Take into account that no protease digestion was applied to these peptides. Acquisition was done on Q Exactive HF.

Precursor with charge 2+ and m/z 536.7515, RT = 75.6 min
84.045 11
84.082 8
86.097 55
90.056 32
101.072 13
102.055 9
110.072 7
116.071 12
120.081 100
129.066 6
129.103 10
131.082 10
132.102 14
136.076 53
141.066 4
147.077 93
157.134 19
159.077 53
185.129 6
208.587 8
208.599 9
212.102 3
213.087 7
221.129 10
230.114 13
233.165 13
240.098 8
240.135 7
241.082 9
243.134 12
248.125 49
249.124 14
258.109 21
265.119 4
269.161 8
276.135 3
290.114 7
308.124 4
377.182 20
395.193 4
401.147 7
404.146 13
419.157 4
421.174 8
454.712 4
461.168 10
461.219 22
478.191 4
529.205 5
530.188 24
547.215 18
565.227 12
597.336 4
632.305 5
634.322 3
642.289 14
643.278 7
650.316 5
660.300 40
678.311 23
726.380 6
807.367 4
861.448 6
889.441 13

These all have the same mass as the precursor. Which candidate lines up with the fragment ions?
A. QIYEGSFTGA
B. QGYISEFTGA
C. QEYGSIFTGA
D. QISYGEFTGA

Choice C (QEYGSIFTGA). Compare the matched b and y ions: 5 for A, 5 for B, 9 for C and 5 for D.

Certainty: almost certain, 99%
Interpreted peaks: [(90.056, "y1"), (147.077, "y2"), (248.125, "y3"), (395.193, "y4"), (258.109, "b2"), (421.174, "b3"), (478.191, "b4"), (565.227, "b5"), (678.311, "b6"), (129.066, "y2-H2O"), (377.182, "y4-H2O"), (634.322, "y7-H2O"), (240.098, "b2-H2O"), (241.082, "b2-NH3"), (404.146, "b3-NH3"), (461.168, "b4-NH3"), (547.215, "b5-H2O"), (660.300, "b6-H2O"), (807.367, "b7-H2O"), (101.072, "a1"), (230.114, "a2"), (650.316, "a6"), (131.082, "internal TG-CO"), (141.066, "internal TG-H2O"), (159.077, "internal TG"), (221.129, "internal FT-CO"), (249.124, "internal FT"), (290.114, "internal YGS-H2O"), (308.124, "internal YGS"), (84.045, "E-H2O immonium"), (86.097, "L/I immonium"), (102.055, "E immonium"), (120.081, "F immonium"), (136.076, "Y immonium")]